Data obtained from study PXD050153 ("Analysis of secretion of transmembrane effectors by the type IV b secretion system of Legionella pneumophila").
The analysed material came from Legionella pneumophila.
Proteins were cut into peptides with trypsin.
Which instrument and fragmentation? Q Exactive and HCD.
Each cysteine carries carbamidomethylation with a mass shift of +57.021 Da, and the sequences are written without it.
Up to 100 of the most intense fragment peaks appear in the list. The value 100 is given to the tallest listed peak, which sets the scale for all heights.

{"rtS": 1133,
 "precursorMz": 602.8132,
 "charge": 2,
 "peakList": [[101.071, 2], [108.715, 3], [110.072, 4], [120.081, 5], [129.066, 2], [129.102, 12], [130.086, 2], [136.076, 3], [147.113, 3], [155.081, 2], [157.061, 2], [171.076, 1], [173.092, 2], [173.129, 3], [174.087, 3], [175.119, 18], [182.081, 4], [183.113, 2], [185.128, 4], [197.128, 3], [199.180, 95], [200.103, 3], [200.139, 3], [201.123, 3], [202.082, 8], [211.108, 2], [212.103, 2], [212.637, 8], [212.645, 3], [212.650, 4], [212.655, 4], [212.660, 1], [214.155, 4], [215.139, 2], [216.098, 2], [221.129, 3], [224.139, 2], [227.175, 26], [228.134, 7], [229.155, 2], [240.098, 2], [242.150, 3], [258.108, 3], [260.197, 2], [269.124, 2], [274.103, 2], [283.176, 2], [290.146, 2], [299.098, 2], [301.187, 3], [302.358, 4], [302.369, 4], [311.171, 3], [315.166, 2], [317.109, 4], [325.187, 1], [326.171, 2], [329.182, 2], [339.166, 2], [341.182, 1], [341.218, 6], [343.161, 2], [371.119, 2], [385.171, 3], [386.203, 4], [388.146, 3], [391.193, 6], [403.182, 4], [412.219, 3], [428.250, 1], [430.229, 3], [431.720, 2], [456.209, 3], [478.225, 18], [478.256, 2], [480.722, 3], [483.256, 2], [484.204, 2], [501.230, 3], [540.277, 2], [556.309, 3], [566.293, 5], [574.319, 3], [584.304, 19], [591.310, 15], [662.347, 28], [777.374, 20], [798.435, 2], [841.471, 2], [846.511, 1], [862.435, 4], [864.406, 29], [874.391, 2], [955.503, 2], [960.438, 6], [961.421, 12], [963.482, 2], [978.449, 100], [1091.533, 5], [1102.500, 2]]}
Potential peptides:
1. LINSDALSTDR, 65%
2. LLNSDALSTDR, 30%
These differ only by I and L, which have the same mass.
Peak assignments (first sequence): 173.129 [internal LS-CO]; 174.087 [internal NS-CO]; 175.119 [y1]; 183.113 [internal LS-H2O]; 185.128 [internal AL]; 199.180 [a2]; 200.139 [internal IN-CO]; 201.123 [internal LS]; 202.082 [internal NS]; 227.175 [b2]; 228.134 [internal IN]; 274.103 [internal SDA]; 290.146 [y2]; 299.098 [internal NSD-H2O]; 315.166 [internal INS]; 317.109 [internal NSD]; 341.218 [b3]; 388.146 [internal NSDA]; 391.193 [y3]; 428.250 [b4]; 478.225 [y4]; 480.722 [y9-H2O++]; 591.310 [y5]; 662.347 [y6]; 777.374 [y7]; 864.406 [y8]; 960.438 [y9-H2O]; 961.421 [y9-NH3]; 978.449 [y9]; 1091.533 [y10]